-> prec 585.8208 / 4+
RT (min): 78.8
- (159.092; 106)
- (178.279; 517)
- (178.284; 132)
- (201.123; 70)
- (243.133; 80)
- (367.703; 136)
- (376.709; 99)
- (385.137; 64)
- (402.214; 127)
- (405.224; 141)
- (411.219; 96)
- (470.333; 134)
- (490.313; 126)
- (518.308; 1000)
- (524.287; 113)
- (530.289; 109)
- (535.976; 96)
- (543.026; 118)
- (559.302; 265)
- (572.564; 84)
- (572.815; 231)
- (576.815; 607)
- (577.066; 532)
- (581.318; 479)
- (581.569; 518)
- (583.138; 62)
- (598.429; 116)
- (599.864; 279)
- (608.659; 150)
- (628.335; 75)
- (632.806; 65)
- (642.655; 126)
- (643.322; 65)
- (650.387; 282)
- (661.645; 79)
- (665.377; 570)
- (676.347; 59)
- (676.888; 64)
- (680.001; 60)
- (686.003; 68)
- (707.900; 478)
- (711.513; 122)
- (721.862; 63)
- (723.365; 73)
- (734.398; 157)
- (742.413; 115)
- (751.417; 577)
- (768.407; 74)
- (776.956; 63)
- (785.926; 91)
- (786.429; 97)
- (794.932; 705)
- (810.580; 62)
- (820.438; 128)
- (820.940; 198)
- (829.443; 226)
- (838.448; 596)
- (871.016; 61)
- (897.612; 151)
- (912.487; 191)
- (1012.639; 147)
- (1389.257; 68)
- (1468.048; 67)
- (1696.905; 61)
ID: RFTLFSSSDTWDSVLKPILK - low, 50%; RFTLFSSSDTWDSVLKPLLK - low, 50%
Leucine and isoleucine cannot be told apart here.
Peak annotations (top candidate): Imm-W 159.092; b6-18(2+) 367.703; b6(2+) 376.709; b3 405.224; b7-18(2+) 411.219; y4 470.333; a4 490.313; b4 518.308; y14(3+) 530.289; y15(3+) 559.302; parent-18(4+) 581.318; parent-17(4+) 581.569; y5 598.429; y10(2+) 599.864; y11(2+) 650.387; b5 665.377; y12(2+) 707.900; y6 711.513; b6-18 734.398; y13-18(2+) 742.413; y13(2+) 751.417; y14-18(2+) 785.926; y14-18(2+) 13C 786.429; y14(2+) 794.932; y7 810.580; y15-18(2+) 829.443; y15(2+) 838.448; y8 897.612; y9 1012.639

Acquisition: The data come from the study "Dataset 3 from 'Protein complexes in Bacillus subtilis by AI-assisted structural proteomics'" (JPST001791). Sampled organism(s): Bacillus subtilis subsp. subtilis str. 168. Sample details: strain: 168; material: cells, soluble proteome; treatment: in-cell crosslinking with DSSO; extract: crosslinked peptides enriched by cation exchange and size exclusion chromatography. Peptides were generated by digestion with trypsin. Instrument: Orbitrap Fusion Lumos.